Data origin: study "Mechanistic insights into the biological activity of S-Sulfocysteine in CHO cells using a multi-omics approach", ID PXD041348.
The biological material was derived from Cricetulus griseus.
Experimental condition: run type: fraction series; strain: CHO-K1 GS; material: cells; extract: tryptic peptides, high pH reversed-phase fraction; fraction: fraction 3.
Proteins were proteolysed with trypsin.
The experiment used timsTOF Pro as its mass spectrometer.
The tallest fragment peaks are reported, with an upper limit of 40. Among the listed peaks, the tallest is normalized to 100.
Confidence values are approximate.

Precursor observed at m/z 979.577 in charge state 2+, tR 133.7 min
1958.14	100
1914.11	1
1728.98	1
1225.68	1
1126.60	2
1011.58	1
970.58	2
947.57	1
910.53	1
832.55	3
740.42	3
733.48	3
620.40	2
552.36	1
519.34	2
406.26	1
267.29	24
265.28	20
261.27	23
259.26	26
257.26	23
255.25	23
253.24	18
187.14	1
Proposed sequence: (tmtpro)-TLTIVDTGIGMTK(tmtpro) (prob. 0.45); alternatively (tmtpro)-TLTLVDTGIGMTK(tmtpro) (prob. 0.45)
Precursor neutral mass: 1957.139 Da
Annotated peaks, taking the likeliest candidate: b(1)+ = 406.26 | b(2)+ = 519.34 | y(2)+ = 552.36 | b(3)+ = 620.40 | b(4)+ = 733.48 | y(4)+ = 740.42 | b(5)+ = 832.55 | y(6)+ = 910.53 | b(6)+ = 947.57 | p-H2O++ = 970.58 | y(7)+ = 1011.58 | y(8)+ = 1126.60 | y(9)+ = 1225.68 | p+ = 1958.14